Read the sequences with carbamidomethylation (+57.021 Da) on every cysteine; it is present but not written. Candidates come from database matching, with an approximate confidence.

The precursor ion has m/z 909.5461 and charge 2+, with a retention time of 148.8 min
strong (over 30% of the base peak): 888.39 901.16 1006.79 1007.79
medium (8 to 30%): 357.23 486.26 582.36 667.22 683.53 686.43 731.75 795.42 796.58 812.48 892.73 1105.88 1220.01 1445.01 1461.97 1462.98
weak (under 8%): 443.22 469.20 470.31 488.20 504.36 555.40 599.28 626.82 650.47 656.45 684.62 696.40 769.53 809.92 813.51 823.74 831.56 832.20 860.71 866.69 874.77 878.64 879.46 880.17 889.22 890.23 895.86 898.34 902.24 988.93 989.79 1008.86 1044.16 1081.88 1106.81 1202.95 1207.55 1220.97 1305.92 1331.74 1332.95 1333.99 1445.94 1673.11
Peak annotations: 357.23: b_3 or y_3; 486.26: b_4; 582.36: b_5-17; 599.28: b_5; 667.22: y_12^2+; 683.53: y_6; 684.62: y_6 isotope; 696.40: b_6-17; 731.75: y_13^2+ or b_13^2+; 795.42: b_7-17; 796.58: y_7; 812.48: b_7; 813.51: b_7 isotope; 831.56: y_15^2+; 892.73: y_8-17; 1006.79: y_9; 1007.79: y_9 isotope; 1105.88: y_10; 1106.81: y_10 isotope; 1220.01: y_11; 1220.97: y_11 isotope; 1331.74: b_12-17; 1332.95: y_12; 1333.99: y_12 isotope; 1445.01: y_13-17 or b_13-17; 1461.97: y_13; 1462.98: y_13 isotope
Top candidate: (carb)-LAEELNVPLLGRIPLK (85%)
Mods: carbamylation on the N-terminus
Molecular formula: C83H144N22O23
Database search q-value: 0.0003
Protein: Iron-sulfur cluster carrier protein (salA, P50863)
Precursor neutral mass: 1817.078 Da
Residues whose order the peaks leave open: A2-E3, P8-L9, G11-K16

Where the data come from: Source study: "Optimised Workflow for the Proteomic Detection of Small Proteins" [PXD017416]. This one is from Bacillus subtilis subsp. subtilis str. 168. Recorded for this sample: strain: 168 trp+; material: cells; extract: Lys-C digest; method: LTQ Orbitrap Elite, CID. Dissociation method: CID. Low-resolution MS/MS; allow 0.5 m/z on fragment masses.